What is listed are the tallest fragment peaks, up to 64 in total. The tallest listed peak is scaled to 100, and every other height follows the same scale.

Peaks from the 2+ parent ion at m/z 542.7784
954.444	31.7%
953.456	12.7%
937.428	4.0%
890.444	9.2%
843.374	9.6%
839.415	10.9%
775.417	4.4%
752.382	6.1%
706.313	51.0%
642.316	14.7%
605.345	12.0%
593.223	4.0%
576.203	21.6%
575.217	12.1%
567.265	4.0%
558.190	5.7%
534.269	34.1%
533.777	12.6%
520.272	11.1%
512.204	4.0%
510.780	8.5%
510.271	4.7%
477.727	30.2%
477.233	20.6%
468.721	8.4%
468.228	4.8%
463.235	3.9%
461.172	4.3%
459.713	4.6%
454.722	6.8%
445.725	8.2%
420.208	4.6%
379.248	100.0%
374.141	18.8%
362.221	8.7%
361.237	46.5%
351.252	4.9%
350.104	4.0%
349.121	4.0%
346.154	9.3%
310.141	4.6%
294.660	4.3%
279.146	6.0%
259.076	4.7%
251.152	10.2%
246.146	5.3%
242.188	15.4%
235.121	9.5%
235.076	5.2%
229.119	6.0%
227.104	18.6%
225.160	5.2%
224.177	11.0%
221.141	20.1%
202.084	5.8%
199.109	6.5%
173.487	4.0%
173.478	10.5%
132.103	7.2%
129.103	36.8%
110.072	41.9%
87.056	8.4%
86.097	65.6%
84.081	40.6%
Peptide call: KLHPEM(+15.99)SNL (prob. 99%)
Modified residues: oxidation on M6 | Molecular formula: C46H77N13O15S | Precursor mass error: +3.7 ppm
Explained peaks: y1 +L = 132.10 | y2 +N = 246.15 | y6 = 706.31 | y7 +H = 843.37 | b2 +KL = 242.19 | b3 +H = 379.25 | b5 +PE = 605.35 | b6 +M(+15.99) = 752.38 | b7 +S = 839.42 | b7++ = 420.21 | b8 +N = 953.46 | b8++ = 477.23 | y2-NH3 = 229.12 | y6-CH4SO = 642.32 | b2-H2O = 224.18 | b2-NH3 = 225.16 | b3-H2O = 361.24 | b3-NH3 = 362.22 | b5-NH3++ = 294.66 | b7-CH4SO = 775.42 | b8-H2O++ = 468.23 | b8-NH3++ = 468.72 | a3 = 351.25 | p-CH4SO++ = 510.78 | p-H2O++ = 533.78 | p-NH3++ = 534.27 | int(PE-CO) = 199.11 | int(SN) = 202.08 | int(PE) = 227.10 | int(M(+15.99)S) = 235.08 | int(HP) = 235.12 | int(LH) = 251.15 | int(M(+15.99)SN) = 349.12 | int(PEM(+15.99)) = 374.14 | int(PEM(+15.99)S) = 461.17 | int(PEM(+15.99)SN) = 575.22 | imm. K-NH3 = 84.08 | imm. L/I = 86.10 | imm. N = 87.06 | imm. H = 110.07

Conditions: Organism(s): Homo sapiens. Recorded for this sample: run type: fraction series; strain: SK-N-MC expressing HLA-A*02:01; material: cells; health: Ewing sarcoma; treatment: interferon gamma; dose: 100 IU/mL; time: 24 h; extract: HLA class I peptides (bb7.2 immunoprecipitation); fraction: 6. Note that the peptides were measured with no protease digestion. Recorded with HCD fragmentation (instrument: Orbitrap Fusion).